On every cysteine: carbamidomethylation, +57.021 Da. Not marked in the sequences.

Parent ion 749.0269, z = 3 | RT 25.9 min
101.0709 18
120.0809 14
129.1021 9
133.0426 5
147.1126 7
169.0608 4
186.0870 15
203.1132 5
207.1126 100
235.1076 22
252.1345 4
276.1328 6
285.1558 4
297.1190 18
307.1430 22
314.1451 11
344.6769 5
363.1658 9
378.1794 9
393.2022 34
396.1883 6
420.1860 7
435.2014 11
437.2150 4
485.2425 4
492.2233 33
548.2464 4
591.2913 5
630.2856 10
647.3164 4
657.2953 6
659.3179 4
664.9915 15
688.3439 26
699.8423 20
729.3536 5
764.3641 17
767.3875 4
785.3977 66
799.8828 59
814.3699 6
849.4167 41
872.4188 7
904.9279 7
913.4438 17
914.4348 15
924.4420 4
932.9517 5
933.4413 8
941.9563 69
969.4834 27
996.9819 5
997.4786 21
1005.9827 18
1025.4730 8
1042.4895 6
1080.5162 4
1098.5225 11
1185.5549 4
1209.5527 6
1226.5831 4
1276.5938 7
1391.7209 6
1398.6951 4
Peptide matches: {"SFQGQVAEGRSEPSPPVGGACK": "99%"}
Modified residues: only the fixed ones
Mass error: -0.2 ppm
Bonds covered: 18 of 21
Order not shown by the fragments: S1-F2, G9-R10, P13-S14
Peak assignments: y1 +K = 147.11, y2 +C = 307.14, y3 +A = 378.18, y4 +G = 435.20, y5 +G = 492.22, y6 +V = 591.29, y7 +P = 688.34, y7²⁺ = 344.68, y8 +P = 785.40, y8²⁺ = 393.20, y10 +PS = 969.48, y10²⁺ = 485.24, y11 +E = 1098.52, y12 +S = 1185.55, y14²⁺ +GR = 699.84, y15²⁺ +E = 764.36, y16²⁺ +A = 799.88, y17²⁺ +V = 849.42, y18²⁺ +Q = 913.44, y19²⁺ +G = 941.96, y20²⁺ +Q = 1005.98, b2 +SF = 235.11, b3 +Q = 363.17, b4 +G = 420.19, b5 +Q = 548.25, b6 +V = 647.32, b12 = 1276.59, y1-H2O = 129.10, y11-H2O = 1080.52, y18-NH3²⁺ = 904.93, y19-H2O²⁺ = 932.95, y19-NH3²⁺ = 933.44, y20-H2O²⁺ = 996.98, y20-NH3²⁺ = 997.48, b6-NH3 = 630.29, a2 = 207.11, internal-QG = 186.09, internal-FQ = 276.13, internal-GQV = 285.16, internal-QGQ = 314.15, imm Q = 101.07, imm F = 120.08, imm C(cam) = 133.04

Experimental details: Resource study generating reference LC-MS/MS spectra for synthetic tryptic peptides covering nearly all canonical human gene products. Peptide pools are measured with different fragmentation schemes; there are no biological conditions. Experimental condition: run type: standard. Fragmentation type: HCD. Origin: chemical peptide synthesis.